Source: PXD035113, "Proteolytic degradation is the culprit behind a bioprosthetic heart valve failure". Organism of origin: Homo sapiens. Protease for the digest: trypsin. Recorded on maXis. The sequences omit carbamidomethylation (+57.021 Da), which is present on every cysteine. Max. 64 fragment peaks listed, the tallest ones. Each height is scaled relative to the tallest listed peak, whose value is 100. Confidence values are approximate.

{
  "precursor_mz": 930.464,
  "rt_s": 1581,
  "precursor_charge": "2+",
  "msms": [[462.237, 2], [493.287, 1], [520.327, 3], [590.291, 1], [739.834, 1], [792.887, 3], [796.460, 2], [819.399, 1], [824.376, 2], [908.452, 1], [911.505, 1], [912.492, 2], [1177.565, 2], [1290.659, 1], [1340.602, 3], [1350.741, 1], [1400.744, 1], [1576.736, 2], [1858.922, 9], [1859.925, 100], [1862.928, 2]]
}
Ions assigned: y3 462.237, b5 520.327, y4 590.291, b13++ 792.887, b7 796.460, y13++ 824.376, b8 911.505, y10 1340.602, y12 1576.736, p 1859.925
Peptide call: VIAVHYLDETEQWEK, probability 90%
Mods: none
Elemental formula: C85H126N20O27
Monoisotopic mass: 1858.9101 Da
Backbone bonds with an ion: 8 of 14
Protein: Complement C3 (C3, P01024)
Residues: 1022-1036
Organism: Homo sapiens
Observed mass: 1858.913 Da
Termini: one end was not made by the enzyme